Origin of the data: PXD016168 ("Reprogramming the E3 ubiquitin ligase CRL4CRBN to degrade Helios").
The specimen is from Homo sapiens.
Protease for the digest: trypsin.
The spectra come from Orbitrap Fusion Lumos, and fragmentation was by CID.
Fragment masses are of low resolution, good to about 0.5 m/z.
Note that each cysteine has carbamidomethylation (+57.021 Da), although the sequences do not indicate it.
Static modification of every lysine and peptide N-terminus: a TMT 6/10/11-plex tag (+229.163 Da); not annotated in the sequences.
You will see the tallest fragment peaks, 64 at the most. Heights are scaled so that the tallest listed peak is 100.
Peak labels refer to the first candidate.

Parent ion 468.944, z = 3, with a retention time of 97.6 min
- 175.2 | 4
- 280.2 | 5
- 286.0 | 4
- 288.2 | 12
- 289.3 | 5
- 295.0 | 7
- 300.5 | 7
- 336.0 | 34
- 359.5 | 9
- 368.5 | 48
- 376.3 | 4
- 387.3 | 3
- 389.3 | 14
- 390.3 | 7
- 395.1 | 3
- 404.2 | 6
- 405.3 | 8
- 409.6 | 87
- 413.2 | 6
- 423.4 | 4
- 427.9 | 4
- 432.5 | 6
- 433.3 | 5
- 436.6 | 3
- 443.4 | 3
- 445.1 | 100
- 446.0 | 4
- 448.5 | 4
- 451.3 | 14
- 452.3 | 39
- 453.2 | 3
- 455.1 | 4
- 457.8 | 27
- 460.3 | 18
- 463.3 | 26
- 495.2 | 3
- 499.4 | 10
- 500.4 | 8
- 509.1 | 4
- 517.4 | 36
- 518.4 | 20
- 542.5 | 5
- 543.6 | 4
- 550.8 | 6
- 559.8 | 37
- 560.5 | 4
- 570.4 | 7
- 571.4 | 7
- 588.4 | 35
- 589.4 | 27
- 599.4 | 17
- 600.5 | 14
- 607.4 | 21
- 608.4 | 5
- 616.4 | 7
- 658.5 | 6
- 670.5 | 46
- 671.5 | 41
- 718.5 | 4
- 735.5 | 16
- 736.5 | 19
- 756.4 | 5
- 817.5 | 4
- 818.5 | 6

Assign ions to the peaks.
175.2 → y1
288.2 → y2
389.3 → y3
517.4 → y4
588.4 → y5
735.5 → y6
368.5 → y6++
542.5 → b4
599.4 → b5
670.5 → b6
336.0 → b6++
817.5 → b7
409.6 → b7++
445.1 → b8++
559.8 → b10++
499.4 → y4-H2O
570.4 → y5-H2O
359.5 → y6-H2O++
443.4 → a3
463.3 → precursor-H2O+++

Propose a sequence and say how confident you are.
VAAAGAFAQTLR (0.99)

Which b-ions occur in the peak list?
b4, b5, b6, b7, b8 and b10.